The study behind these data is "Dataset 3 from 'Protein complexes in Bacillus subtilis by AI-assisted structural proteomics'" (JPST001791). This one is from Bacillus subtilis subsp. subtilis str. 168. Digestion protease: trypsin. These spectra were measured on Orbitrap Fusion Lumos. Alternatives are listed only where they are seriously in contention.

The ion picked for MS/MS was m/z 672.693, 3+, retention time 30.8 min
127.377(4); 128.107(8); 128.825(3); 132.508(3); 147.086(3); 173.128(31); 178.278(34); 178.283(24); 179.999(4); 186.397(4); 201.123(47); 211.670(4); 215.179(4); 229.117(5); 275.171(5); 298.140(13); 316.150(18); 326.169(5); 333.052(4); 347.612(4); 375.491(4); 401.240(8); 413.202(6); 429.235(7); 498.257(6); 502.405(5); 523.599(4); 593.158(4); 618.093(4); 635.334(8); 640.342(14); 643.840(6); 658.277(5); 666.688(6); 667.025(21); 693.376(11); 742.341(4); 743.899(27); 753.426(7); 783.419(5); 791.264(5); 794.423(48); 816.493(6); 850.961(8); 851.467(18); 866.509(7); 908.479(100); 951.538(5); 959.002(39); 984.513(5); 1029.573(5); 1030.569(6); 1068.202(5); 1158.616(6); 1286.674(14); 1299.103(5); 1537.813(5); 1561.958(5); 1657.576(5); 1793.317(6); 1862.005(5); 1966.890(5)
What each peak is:
y15^2 908.479
y13^2 794.423
b2 201.123
y16^2 959.002
a2 173.128
y12^2 743.899
prec-NH3^3 667.025
b3 316.150
y5 640.342
y10 1286.674
b3-H2O 298.140
y11^2 693.376
a4 401.240
y10-NH3^2 635.334
y14^2 850.961
y6 753.426
y7 866.509
b4 429.235
y9 1158.616
y10^2 643.840
prec-H2O^3 666.688
y8 13C 1030.569
int. DL 229.117
y8 1029.573
y2 275.171
Best hit: VTDLTTVQEYLLHEVQK
ID confidence: 0.99
Molecular formula: C90H146N22O30
Monoisotopic mass: 2015.0575 Da
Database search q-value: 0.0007
From protein: DNA-directed RNA polymerase subunit beta' (rpoC, P37871)
Species: Bacillus subtilis
Residues whose order the peaks leave open: H13-V15, Q16-K17